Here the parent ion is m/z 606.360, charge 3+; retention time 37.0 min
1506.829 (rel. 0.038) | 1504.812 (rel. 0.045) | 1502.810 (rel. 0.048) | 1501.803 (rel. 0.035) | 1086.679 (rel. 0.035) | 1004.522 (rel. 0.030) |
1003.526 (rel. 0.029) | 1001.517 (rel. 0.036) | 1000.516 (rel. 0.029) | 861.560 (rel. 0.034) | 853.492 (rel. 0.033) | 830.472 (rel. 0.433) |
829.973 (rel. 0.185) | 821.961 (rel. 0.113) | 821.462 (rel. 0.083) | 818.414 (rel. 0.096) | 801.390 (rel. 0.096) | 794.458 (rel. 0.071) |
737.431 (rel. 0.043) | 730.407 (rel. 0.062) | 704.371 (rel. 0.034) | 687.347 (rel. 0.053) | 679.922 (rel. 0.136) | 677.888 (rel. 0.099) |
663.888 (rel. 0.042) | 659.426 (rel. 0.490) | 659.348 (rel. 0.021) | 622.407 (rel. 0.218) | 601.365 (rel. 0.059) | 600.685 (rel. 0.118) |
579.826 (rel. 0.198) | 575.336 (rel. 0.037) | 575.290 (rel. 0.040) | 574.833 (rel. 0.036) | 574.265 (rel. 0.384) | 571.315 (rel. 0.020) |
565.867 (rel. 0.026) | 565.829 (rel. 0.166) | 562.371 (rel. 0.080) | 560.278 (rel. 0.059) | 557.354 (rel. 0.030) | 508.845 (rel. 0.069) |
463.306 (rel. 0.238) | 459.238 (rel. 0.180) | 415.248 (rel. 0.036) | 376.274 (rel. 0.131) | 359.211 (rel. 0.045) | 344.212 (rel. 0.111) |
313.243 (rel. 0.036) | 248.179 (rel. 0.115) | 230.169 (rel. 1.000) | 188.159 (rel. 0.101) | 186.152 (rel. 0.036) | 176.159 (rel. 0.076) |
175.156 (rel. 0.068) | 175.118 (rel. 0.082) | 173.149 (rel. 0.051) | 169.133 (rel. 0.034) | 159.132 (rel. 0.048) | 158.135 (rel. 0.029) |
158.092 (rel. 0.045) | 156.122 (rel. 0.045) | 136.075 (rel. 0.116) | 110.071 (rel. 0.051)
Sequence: (tmt)-NDDLNK(tmt)PVSK(tmt) (confidence 0.99)
Mods: a TMT 6/10/11-plex tag on the N-terminus, a TMT 6/10/11-plex tag on K6 and a TMT 6/10/11-plex tag on K10 | Formula: C71[13C]12H140N17[15N]3O24 | Explained intensity: 56% | Bond coverage: 9 of 9 | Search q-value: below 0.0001 | Protein: Sister chromatid cohesion protein PDS5 homolog A (Pds5a, Q6A026) | Protein positions: 1283-1292 | Organism: Mus musculus
Fragment assignments: 376.274 (y1), 463.306 (y2), 562.371 (y3), 659.426 (y4), 508.845 (y5^2), 565.867 (y6^2), 622.407 (y7^2), 679.922 (y8^2), 737.431 (y9^2), 344.212 (b1), 459.238 (b2), 574.265 (b3), 687.347 (b4), 801.390 (b5), 579.826 (b6^2), 677.888 (b8^2), 557.354 (y6-NH3^2), 571.315 (b6-NH3^2), 600.685 (precursor-NH3^3), 230.169 (intact tag)

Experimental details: The sample originates from Mus musculus. Recorded for this sample: material: CD4+ T cell blasts; extract: streptavidin affinity purification; mixed: p110δ-AviTag vs control pull-down, unstimulated vs TCR-stimulated. The sample was digested using trypsin. The spectra come from Q Exactive Plus, and fragmentation was by HCD.